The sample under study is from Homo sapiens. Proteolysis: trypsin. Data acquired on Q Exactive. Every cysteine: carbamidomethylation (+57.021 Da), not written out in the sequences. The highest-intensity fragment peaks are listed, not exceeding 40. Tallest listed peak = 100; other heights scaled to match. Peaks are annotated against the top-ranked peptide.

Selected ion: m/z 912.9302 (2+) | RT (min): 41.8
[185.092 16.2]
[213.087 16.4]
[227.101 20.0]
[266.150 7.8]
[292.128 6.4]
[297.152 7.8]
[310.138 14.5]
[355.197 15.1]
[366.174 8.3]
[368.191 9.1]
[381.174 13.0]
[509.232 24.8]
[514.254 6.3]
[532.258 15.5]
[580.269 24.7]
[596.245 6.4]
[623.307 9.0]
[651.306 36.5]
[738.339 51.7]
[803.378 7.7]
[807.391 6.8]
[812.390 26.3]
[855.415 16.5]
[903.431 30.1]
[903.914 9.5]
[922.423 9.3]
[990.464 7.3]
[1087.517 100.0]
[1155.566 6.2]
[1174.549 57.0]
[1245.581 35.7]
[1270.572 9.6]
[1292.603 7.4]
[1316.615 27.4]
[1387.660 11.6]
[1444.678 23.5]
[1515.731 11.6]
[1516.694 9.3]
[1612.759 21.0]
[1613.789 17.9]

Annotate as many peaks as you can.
{"a2": 185.09, "b2": 213.09, "internal PPA": 266.15, "b3-H2O": 292.13, "internal PAGA": 297.15, "b3": 310.14, "internal PAGAA": 368.19, "b4": 381.17, "b6": 509.23, "b7": 580.27, "y5": 596.25, "b8": 651.31, "b9": 738.34, "y18(2+)": 855.42, "y8": 903.43, "prec-H2O(2+)": 903.91, "b11": 922.42, "y9": 990.46, "y10": 1087.52, "y11": 1174.55, "y12": 1245.58, "y13": 1316.62, "y14": 1387.66, "y15": 1444.68, "y16": 1515.73, "y17": 1612.76}

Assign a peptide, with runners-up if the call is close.
DPPAGAAASPSPPLSSCSR
Assignment confidence: 0.99
Competing matches: n/a

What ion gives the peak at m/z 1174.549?
Identity of m/z 1174.549: y11 - the last 11 residues (SPSPPLSSCSR), charge 1+.

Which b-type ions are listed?
b2, b3, b4, b6, b7, b8, b9 and b11.